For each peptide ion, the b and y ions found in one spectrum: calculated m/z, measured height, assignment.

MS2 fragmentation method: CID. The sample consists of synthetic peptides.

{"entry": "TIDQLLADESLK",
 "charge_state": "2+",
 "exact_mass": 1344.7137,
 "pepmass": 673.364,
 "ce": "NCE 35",
 "MZ": [215.139, 260.197, 330.166, 347.229, 388.213, 458.225, 476.271, 508.785, 566.298, 571.309, 591.298, 662.336, 684.393, 755.430, 775.420, 870.457, 888.504, 999.499, 1016.562, 1086.531, 1131.589, 1199.615, 1244.673],
 "int": [0.10, 0.06, 0.07, 0.12, 0.01, 0.11, 0.15, 0.04, 0.18, 0.31, 0.44, 0.73, 0.16, 0.12, 0.93, 0.12, 0.32, 0.12, 0.15, 0.08, 1.00, 0.06, 0.01],
 "annotation": ["b2", "y2", "b3", "y3", "y7++", "b4", "y4", "y9++", "y10++", "b5", "y5", "y6", "b6", "b7", "y7", "b8", "y8", "b9", "y9", "b10", "y10", "b11", "y11"]}

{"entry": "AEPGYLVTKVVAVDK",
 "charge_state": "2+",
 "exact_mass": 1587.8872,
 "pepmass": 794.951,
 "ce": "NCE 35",
 "MZ": [262.140, 298.140, 355.161, 361.208, 379.742, 430.266, 432.245, 480.263, 518.225, 531.314, 536.342, 579.332, 614.850, 617.874, 630.382, 631.309, 646.385, 664.385, 694.911, 721.898, 730.377, 758.477, 759.432, 831.425, 859.525, 958.593, 959.520, 1058.588, 1071.677, 1157.656, 1228.694, 1234.741, 1291.762, 1327.762, 1388.815, 1442.789, 1517.857],
 "int": [0.01, 0.01, 0.01, 0.01, 0.01, 0.01, 0.02, 0.01, 0.01, 0.02, 0.01, 0.01, 0.01, 0.02, 0.03, 0.03, 0.01, 0.01, 1.00, 0.01, 0.03, 0.02, 0.03, 0.01, 0.07, 0.07, 0.03, 0.01, 0.06, 0.02, 0.01, 0.01, 0.01, 0.02, 0.02, 0.02, 0.01],
 "annotation": ["y2", "b3", "b4", "y3", "y7++", "y8++", "y4", "b9++", "b5", "y5", "y10++", "b11++", "b12++", "y11++", "y6", "b6", "y12++", "b13++", "y13++", "b14++", "b7", "y7", "y14++", "b8", "y8", "y9", "b9", "b10", "y10", "b11", "b12", "y11", "y12", "b13", "y13", "b14", "y14"]}

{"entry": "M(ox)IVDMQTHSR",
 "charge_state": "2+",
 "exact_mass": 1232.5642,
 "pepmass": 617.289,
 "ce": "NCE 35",
 "MZ": [175.119, 261.127, 262.151, 314.662, 360.195, 380.182, 399.210, 437.695, 475.222, 486.717, 487.230, 500.258, 530.234, 543.772, 606.263, 628.316, 734.321, 759.357, 835.369, 874.384, 972.428, 973.452, 1059.460, 1086.536],
 "int": [0.01, 0.18, 0.16, 0.01, 0.34, 0.02, 0.20, 0.05, 0.22, 0.05, 0.27, 0.33, 0.06, 0.05, 0.06, 0.23, 0.07, 0.42, 0.06, 0.87, 0.20, 1.00, 0.06, 0.03],
 "annotation": ["y1", "b2", "y2", "y5++", "b3", "y6++", "y3", "y7++", "b4", "b8++", "y8++", "y4", "b9++", "y9++", "b5", "y5", "b6", "y6", "b7", "y7", "b8", "y8", "b9", "y9"]}

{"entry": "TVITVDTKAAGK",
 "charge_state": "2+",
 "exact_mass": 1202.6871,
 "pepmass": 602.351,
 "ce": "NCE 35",
 "MZ": [201.123, 204.134, 275.171, 288.179, 314.207, 346.208, 395.227, 415.255, 445.751, 465.269, 474.303, 502.293, 514.324, 529.298, 551.827, 575.351, 629.350, 690.378, 730.398, 789.446, 858.493, 890.494, 929.530, 1000.567, 1003.578, 1057.589, 1102.647],
 "int": [0.13, 0.02, 0.02, 0.01, 0.05, 0.06, 0.06, 0.05, 0.13, 0.01, 0.03, 1.00, 0.02, 0.01, 0.04, 0.17, 0.02, 0.33, 0.01, 0.28, 0.01, 0.46, 0.02, 0.04, 0.28, 0.02, 0.01],
 "annotation": ["b2", "y2", "y3", "y6++", "b3", "y4", "y8++", "b4", "y9++", "b9++", "y5", "y10++", "b5", "b11++", "y11++", "y6", "b6", "y7", "b7", "y8", "b8", "y9", "b9", "b10", "y10", "b11", "y11"]}

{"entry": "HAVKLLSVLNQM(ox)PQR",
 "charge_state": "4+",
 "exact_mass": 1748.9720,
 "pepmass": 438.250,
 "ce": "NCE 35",
 "MZ": [175.119, 200.619, 209.103, 218.637, 221.483, 250.494, 274.136, 275.179, 283.517, 303.178, 308.172, 321.211, 331.721, 338.166, 359.226, 375.237, 395.187, 400.230, 401.912, 424.771, 450.924, 481.313, 481.610, 501.263, 514.633, 525.961, 538.312, 538.335, 544.779, 547.266, 549.351, 601.322, 602.364, 662.435, 675.882, 724.408, 749.467, 771.445, 789.367, 848.535, 961.619],
 "int": [0.02, 0.06, 0.01, 0.01, 0.01, 0.01, 0.07, 0.01, 0.01, 0.02, 0.01, 0.01, 0.02, 0.09, 0.03, 0.01, 0.01, 0.61, 0.19, 0.03, 1.00, 0.06, 0.06, 0.01, 0.01, 0.03, 0.16, 0.16, 0.02, 0.16, 0.02, 0.03, 0.27, 0.01, 0.04, 0.01, 0.01, 0.01, 0.01, 0.01, 0.01],
 "annotation": ["y1", "y3++", "b2", "b4++", "b6+++", "b7+++", "y4++", "b5++", "b8+++", "y2", "b3", "b9+++", "b6++", "y5++", "b10+++", "b7++", "y6++", "y3", "b11+++", "b8++", "b12+++", "b9++", "y12+++", "y8++", "y13+++", "b14+++", "y14+++", "b10++", "y9++", "y4", "b5", "y10++", "b11++", "b6", "b12++", "b13++", "b7", "y13++", "y6", "b8", "b9"]}

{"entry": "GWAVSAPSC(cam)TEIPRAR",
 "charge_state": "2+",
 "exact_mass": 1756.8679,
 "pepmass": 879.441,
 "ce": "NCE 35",
 "MZ": [244.108, 246.156, 315.145, 402.257, 414.214, 499.310, 501.246, 545.277, 572.283, 593.803, 612.394, 629.322, 669.336, 672.838, 722.372, 756.367, 756.867, 757.891, 792.385, 842.484, 850.930, 1002.515, 1017.446, 1089.547, 1146.488, 1186.600, 1257.637, 1259.573, 1344.669, 1356.625, 1443.737, 1512.726, 1514.774, 1583.763],
 "int": [0.01, 0.01, 0.28, 0.17, 0.10, 0.58, 0.17, 0.03, 0.34, 0.76, 1.00, 0.29, 0.18, 0.72, 0.49, 0.04, 0.26, 0.75, 0.17, 0.27, 0.28, 0.09, 0.14, 0.11, 0.27, 0.84, 0.21, 0.22, 0.30, 0.06, 0.04, 0.16, 0.04, 0.37],
 "annotation": ["b2", "y2", "b3", "y3", "b4", "y4", "b5", "y9++", "b6", "y10++", "y5", "y11++", "b7", "y12++", "y13++", "b8", "b14++", "y14++", "b15++", "y7", "y15++", "y8", "b10", "y9", "b11", "y10", "y11", "b12", "y12", "b13", "y13", "b14", "y14", "b15"]}

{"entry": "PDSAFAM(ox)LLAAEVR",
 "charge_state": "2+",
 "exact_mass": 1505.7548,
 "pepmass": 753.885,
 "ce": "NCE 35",
 "MZ": [213.087, 274.187, 300.119, 371.156, 386.240, 403.230, 459.758, 474.267, 495.276, 518.225, 545.304, 568.810, 589.262, 604.329, 647.845, 658.388, 705.358, 736.297, 771.472, 849.381, 918.508, 962.465, 989.545, 1033.502, 1104.539, 1136.613, 1207.650, 1233.582, 1294.682, 1332.650, 1409.709],
 "int": [0.02, 0.25, 0.09, 0.09, 0.02, 0.21, 0.01, 0.44, 0.02, 0.14, 0.75, 0.02, 0.14, 0.02, 0.04, 0.45, 0.04, 1.00, 0.29, 0.15, 0.41, 0.30, 0.73, 0.20, 0.13, 0.44, 0.10, 0.16, 0.14, 0.07, 0.03],
 "annotation": ["b2", "y2", "b3", "b4", "y7++", "y3", "y8++", "y4", "y9++", "b5", "y5", "y10++", "b6", "y11++", "y12++", "y6", "y13++", "b7", "y7", "b8", "y8", "b9", "y9", "b10", "b11", "y10", "y11", "b12", "y12", "b13", "y13"]}

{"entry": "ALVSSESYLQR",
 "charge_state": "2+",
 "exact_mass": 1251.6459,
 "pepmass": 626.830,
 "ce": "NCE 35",
 "MZ": [175.119, 185.128, 284.197, 303.178, 371.229, 398.203, 416.262, 441.719, 458.261, 485.235, 534.770, 579.325, 587.304, 591.312, 666.357, 674.336, 795.400, 837.399, 882.432, 950.483, 969.464, 1068.532, 1078.542],
 "int": [0.01, 0.08, 0.20, 0.19, 0.13, 0.01, 0.28, 0.01, 0.06, 0.03, 0.80, 0.27, 0.19, 0.04, 0.54, 0.10, 0.32, 0.10, 0.45, 0.16, 1.00, 0.28, 0.16],
 "annotation": ["y1", "b2", "b3", "y2", "b4", "y6++", "y3", "y7++", "b5", "y8++", "y9++", "y4", "b6", "y10++", "y5", "b7", "y6", "b8", "y7", "b9", "y8", "y9", "b10"]}

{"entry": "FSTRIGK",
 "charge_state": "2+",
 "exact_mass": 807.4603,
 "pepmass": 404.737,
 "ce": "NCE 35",
 "MZ": [147.113, 204.134, 235.108, 237.163, 287.687, 303.174, 317.218, 331.203, 331.685, 336.155, 473.319, 492.257, 574.367, 605.341, 661.399, 662.362],
 "int": [0.09, 0.12, 0.26, 0.01, 0.14, 0.01, 0.14, 0.40, 0.40, 0.07, 0.12, 0.17, 1.00, 0.18, 0.63, 0.56],
 "annotation": ["y1", "y2", "b2", "y4++", "y5++", "b5++", "y3", "y6++", "b6++", "b3", "y4", "b4", "y5", "b5", "y6", "b6"]}

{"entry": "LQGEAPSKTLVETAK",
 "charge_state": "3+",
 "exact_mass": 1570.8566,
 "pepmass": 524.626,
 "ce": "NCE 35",
 "MZ": [218.150, 242.150, 274.158, 299.171, 319.198, 330.700, 381.224, 406.219, 428.214, 445.271, 448.240, 456.743, 488.787, 499.251, 513.285, 537.314, 547.309, 562.819, 572.832, 596.304, 627.340, 637.354, 660.393, 665.864, 677.864, 683.336, 713.383, 729.894, 761.440, 811.431, 889.535, 912.479, 976.567, 1025.563, 1073.620, 1124.631, 1144.657, 1273.700],
 "int": [0.01, 0.08, 0.01, 0.01, 0.01, 0.01, 0.01, 0.01, 0.01, 0.01, 0.01, 0.01, 0.01, 0.02, 0.14, 0.02, 0.03, 0.01, 0.05, 0.01, 0.01, 0.01, 0.01, 1.00, 0.01, 0.01, 0.01, 0.10, 0.01, 0.01, 0.01, 0.01, 0.01, 0.01, 0.01, 0.01, 0.01, 0.01],
 "annotation": ["y2", "b2", "y5++", "b3", "y3", "y6++", "y7++", "b8++", "b4", "y8++", "y4", "b9++", "y9++", "b5", "b10++", "y10++", "y5", "b11++", "y11++", "b6", "b12++", "y12++", "y6", "y13++", "b13++", "b7", "b14++", "y14++", "y7", "b8", "y8", "b9", "y9", "b10", "y10", "b11", "y11", "y12"]}

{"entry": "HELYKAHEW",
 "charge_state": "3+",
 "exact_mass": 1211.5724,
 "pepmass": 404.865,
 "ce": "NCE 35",
 "MZ": [134.058, 205.097, 236.103, 267.109, 271.622, 272.132, 334.140, 335.669, 336.179, 371.698, 380.193, 417.201, 440.227, 471.199, 473.743, 504.749, 538.264, 542.236, 543.256, 670.331, 671.351, 742.388, 833.394, 879.447, 946.478],
 "int": [0.01, 0.27, 0.01, 0.33, 0.02, 0.01, 0.06, 0.07, 0.07, 0.05, 0.17, 0.03, 0.85, 0.05, 0.08, 1.00, 0.10, 0.24, 0.26, 0.05, 0.04, 0.17, 0.01, 0.01, 0.01],
 "annotation": ["b2++", "y1", "y3++", "b2", "y4++", "b4++", "y2", "y5++", "b5++", "b6++", "b3", "y6++", "b7++", "y3", "y7++", "b8++", "y8++", "y4", "b4", "y5", "b5", "b6", "y6", "b7", "y7"]}